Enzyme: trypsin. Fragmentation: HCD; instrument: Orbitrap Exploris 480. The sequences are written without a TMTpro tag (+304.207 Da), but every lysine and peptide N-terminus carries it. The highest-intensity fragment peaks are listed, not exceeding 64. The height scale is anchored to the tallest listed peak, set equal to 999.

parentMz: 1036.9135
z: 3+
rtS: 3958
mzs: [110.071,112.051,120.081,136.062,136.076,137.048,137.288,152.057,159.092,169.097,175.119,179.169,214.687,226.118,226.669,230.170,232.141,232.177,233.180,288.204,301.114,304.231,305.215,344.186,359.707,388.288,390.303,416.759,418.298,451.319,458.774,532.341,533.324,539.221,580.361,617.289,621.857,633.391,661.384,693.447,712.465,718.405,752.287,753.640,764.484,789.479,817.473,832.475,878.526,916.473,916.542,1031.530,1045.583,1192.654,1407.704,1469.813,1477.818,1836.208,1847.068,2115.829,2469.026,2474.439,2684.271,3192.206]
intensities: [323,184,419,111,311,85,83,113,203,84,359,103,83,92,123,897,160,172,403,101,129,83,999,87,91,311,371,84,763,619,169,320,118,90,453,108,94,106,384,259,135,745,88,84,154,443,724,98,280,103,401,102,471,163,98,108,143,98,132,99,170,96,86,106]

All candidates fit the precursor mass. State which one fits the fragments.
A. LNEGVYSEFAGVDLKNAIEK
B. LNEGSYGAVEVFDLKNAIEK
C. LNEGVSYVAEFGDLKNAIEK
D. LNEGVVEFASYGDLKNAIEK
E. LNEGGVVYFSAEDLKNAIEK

Answer: D
Matches (b and y ions) = 11 for A, 10 for B, 11 for C, 14 for D and 10 for E.

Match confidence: very high, 99%
Fragment ions:
* 451.319 = y1
* 580.361 = y2
* 693.447 = y3
* 764.484 = y4
* 878.526 = y5
* 712.465 = y7++
* 418.298 = b1
* 532.341 = b2
* 661.384 = b3
* 718.405 = b4
* 817.473 = b5
* 916.542 = b6
* 1045.583 = b7
* 1192.654 = b8
* 789.479 = y9-H2O++
* 390.303 = a1
* 633.391 = a3
* 301.114 = NEG internal
* 120.081 = immonium F
* 136.076 = immonium Y
* 305.215 = intact tag